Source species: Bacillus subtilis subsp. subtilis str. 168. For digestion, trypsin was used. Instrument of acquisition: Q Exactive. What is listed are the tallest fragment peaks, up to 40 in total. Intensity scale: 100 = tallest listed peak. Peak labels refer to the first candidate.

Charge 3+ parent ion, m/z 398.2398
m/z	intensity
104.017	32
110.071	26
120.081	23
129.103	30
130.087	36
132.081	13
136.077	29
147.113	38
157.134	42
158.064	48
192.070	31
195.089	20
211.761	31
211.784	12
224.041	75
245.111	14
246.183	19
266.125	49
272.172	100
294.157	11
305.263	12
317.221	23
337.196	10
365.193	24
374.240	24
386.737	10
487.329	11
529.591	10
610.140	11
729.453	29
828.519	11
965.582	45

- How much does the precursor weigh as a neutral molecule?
  Mass (neutral) 1191.698 Da, computed as (m/z − 1.00728) × 3.

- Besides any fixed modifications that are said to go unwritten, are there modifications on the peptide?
  Yes, as follows: deamidation on Q7.

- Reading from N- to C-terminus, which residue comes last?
  K = lysine.

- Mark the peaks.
  y(1) +K = 147.11; y(2) +V = 246.18; y(3) +A = 317.22; y(4) +G = 374.24; y(5) +I = 487.33; y(7) +LQ[Deamidated] = 729.45; y(8) +V = 828.52; y(9) +H = 965.58; b(4) = 365.19; y(1)-H2O = 129.10; y(1)-NH3 = 130.09; internal AGH = 266.13; internal GHV = 294.16; imm. H = 110.07

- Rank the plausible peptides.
  VAGHVLQ[Deamidated]IGAVK (95%)

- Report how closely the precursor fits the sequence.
  Theoretical m/z 398.2398; mass error 0.0 ppm.

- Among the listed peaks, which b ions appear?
  b4.

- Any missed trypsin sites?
  None were missed.

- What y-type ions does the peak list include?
  y1, y2, y3, y4, y5, y7, y8 and y9.